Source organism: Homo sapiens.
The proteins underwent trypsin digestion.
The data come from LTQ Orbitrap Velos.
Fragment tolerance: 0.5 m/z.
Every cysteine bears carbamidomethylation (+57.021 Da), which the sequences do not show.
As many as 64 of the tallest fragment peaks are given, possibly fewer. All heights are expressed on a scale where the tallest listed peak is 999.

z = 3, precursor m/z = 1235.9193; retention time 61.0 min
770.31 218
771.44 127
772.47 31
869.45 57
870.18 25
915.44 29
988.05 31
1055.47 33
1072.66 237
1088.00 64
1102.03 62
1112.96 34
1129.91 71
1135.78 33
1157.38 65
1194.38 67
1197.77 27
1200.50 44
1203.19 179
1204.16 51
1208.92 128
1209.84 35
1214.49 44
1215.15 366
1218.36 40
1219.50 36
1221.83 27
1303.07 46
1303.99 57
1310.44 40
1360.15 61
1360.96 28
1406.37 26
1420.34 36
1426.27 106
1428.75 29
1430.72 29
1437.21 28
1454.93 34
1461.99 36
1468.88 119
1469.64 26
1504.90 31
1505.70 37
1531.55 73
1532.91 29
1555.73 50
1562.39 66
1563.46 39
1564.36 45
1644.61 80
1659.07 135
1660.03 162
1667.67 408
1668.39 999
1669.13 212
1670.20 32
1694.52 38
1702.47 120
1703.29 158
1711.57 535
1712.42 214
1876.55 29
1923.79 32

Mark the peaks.
y31^2 1711.57
y30^2 1667.67
y19^2 1072.66
y7 770.31
y30-17^2 or y30-18^2 1659.07
y7 M+1 771.44
b26^2 1468.88
y14 1644.61
y13 1531.55
y10 1157.38
b20^2 1088.00
y24^2 1360.15
b22^2 1218.36
b17 1876.55
y16^2 915.44

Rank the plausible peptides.
M[Oxidation]HSPQTSAMLFTVDNEAGKITCLCQVPQNAANR
Chance of being right: 0.98

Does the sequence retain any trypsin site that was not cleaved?
1; cleavage was missed after K19.

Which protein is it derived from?
Alanine--tRNA ligase, cytoplasmic (AARS1, P49588), residues 880 to 912.

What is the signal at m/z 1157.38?
That's y10 at m/z 1157.38, in other words the last 10 residues (CQVPQNAANR), charge 1+.